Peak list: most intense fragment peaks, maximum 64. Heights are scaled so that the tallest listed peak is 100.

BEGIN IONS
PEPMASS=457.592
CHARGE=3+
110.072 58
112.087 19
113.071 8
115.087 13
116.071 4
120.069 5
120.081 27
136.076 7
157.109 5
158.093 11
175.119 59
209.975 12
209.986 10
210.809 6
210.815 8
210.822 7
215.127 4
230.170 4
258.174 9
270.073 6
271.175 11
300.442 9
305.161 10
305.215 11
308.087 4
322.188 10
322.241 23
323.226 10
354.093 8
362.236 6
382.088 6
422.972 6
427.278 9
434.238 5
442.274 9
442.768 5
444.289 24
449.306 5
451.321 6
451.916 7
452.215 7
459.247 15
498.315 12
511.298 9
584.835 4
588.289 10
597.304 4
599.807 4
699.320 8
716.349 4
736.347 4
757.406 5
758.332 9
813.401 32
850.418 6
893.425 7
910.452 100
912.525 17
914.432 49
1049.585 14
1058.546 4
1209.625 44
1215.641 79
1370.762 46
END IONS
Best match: (+304.21)-RPPQEHFR (99%)
Modified residues: a TMTpro tag on the N-terminus
Molecular formula: C55[13C]7H96N18[15N]2O15
Calculated mass: 1369.7540 Da
Cleavages seen: 7 of 7
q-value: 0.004
Species: Homo sapiens
Interpreted peaks:
ion	m/z
H immonium	110.072
R-17 immonium	112.087
F immonium	120.081
y1-18	157.109
y1-17	158.093
y1	175.119
b2-17^2+	271.175
y2-17	305.161
cleaved tag	305.215
y2	322.188
p-17^3+	451.916
int. PPQE	452.215
y3	459.247
y4	588.289
y5-17	699.320
y5	716.349
int. PPQEHF	736.347
y6	813.401
y7-17	893.425
y7	910.452
b5	912.525
b6	1049.585
p	1370.762

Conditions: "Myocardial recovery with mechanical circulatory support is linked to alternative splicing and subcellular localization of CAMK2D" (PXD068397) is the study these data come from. The biological material was derived from Homo sapiens. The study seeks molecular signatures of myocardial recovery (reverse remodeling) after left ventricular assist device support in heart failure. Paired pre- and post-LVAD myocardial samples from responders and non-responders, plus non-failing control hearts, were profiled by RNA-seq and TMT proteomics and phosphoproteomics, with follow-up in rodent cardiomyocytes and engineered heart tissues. Proteins were subjected to digestion with trypsin. What were the spectra measured on? Q Exactive HF-X. Where isotope peaks gave a fragment's charge, it was converted to its singly charged m/z.